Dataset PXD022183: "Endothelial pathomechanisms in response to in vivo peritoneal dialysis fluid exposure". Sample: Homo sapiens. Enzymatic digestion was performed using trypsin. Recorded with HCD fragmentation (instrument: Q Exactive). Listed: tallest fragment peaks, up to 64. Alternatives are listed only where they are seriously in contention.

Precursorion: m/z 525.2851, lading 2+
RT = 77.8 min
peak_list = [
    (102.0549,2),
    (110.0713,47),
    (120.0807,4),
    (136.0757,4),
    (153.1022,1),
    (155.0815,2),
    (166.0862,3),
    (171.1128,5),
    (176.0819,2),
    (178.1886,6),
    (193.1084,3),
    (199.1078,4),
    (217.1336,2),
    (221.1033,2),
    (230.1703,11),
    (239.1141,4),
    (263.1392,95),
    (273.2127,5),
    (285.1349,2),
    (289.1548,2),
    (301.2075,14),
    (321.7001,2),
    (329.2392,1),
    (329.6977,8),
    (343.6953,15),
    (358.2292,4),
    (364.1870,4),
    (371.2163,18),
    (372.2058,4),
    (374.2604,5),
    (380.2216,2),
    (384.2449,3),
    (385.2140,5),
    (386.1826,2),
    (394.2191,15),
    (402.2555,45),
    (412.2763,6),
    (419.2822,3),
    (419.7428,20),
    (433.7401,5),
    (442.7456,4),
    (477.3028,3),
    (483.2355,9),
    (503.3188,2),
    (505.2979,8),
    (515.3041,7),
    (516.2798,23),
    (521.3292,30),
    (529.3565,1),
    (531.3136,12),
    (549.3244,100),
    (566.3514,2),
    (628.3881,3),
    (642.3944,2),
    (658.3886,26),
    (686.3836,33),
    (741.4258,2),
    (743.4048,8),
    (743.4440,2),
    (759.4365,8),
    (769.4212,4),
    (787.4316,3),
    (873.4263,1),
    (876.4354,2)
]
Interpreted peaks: y1 at 166.0862, y2 at 263.1392, y3 at 364.1870, b1 at 301.2075, b2 at 402.2555, b3 at 549.3244, b4 at 686.3836, b4^2+ at 343.6953, b5 at 787.4316, b5^2+ at 394.2191, b6^2+ at 442.7456, y4-H2O at 483.2355, b2-H2O at 384.2449, b3-H2O at 531.3136, b5-H2O at 769.4212, b5-H2O^2+ at 385.2140, b6-H2O^2+ at 433.7401, a1 at 273.2127, a2 at 374.2604, a3 at 521.3292, a4 at 658.3886, a5 at 759.4365, precursor-H2O^2+ at 516.2798, int TP-CO at 171.1128, int TP at 199.1078, int HT-H2O at 221.1033, int HT at 239.1141, int FH at 285.1349, int TFH at 386.1826, H immonium at 110.0713, F immonium at 120.0807, tag ion at 230.1703
Call: (+229.16)-ATFHTPF
ID confidence: 95%
Other contenders: -
Chemical formula: C48[13C]4H73N10[15N]O12; Precursor error: +1.1 ppm; Backbone bonds with an ion: 6 of 6; Source protein: Enoyl-CoA delta isomerase 2 (ECI2, O75521); Residues: 266-272; Observed mass: 1048.556 Da; Order not fixed by the main ion series: none